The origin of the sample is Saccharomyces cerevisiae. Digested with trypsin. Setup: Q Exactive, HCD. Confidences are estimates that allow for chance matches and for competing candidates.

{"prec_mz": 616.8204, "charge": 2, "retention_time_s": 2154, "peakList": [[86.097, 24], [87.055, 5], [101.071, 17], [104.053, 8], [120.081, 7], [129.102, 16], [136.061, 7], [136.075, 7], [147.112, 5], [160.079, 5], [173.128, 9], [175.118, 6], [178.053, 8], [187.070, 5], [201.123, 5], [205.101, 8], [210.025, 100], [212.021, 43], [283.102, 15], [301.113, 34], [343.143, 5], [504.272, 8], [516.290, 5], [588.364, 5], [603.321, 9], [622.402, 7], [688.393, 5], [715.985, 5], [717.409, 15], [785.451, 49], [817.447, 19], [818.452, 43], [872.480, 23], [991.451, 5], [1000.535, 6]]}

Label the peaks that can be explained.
{"y(7)": 785.451, "immonium L/I": 86.097, "y(8)": 872.480, "immonium Q": 101.071, "y(4)": 504.272, "a(2)": 205.101, "immonium M": 104.053, "y(9)": 1000.535, "y(1)": 175.118, "b(3)-H2O": 343.143, "y(6)": 688.393}

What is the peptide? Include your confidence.
MTQSPALSLER, 99%

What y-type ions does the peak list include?
y1, y4, y6, y7, y8 and y9.

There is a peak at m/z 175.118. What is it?
The m/z 175.118 peak is y(1), meaning the last residue (R), charge 1+.